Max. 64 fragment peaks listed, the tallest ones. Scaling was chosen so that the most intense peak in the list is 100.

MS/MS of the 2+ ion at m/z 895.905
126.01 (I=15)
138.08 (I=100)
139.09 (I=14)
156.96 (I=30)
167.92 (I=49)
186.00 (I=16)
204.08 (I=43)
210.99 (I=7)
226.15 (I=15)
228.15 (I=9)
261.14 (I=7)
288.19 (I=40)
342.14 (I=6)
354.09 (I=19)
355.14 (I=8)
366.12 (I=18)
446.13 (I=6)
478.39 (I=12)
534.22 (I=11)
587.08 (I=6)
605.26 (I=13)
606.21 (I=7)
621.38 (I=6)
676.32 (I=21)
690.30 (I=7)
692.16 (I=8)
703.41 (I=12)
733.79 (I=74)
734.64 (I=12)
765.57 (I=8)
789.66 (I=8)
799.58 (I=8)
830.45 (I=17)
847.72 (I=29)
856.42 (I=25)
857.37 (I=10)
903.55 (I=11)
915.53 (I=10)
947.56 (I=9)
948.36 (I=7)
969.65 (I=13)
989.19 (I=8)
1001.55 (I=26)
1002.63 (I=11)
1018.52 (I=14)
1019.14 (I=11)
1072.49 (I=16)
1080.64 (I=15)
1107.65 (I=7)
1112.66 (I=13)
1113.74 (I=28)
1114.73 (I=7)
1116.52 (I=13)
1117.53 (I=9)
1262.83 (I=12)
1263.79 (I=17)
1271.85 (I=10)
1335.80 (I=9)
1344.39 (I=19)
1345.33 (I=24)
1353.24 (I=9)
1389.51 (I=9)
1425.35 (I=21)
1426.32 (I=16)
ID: VSTNGSEDPEVAASGENK, high, 90%
Mods: none
Intensity explained: 15%
Bonds covered: 8 of 17
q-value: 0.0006
Organism: Mus musculus
Measured neutral mass: 1789.795 Da
Assignments: 261.14 y2 | 288.19 b3 | 534.22 y5 | 605.26 y6 | 676.32 y7 | 1001.55 y10 | 1002.63 y10 isotope | 1116.52 y11 | 1117.53 y11 isotope | 1389.51 y14

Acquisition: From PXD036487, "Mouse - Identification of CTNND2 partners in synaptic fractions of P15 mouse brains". The sample under study is from Mus musculus. Protease: trypsin. These are HCD spectra acquired on Orbitrap Fusion. The fragment scans are low resolution (about ±0.5 m/z).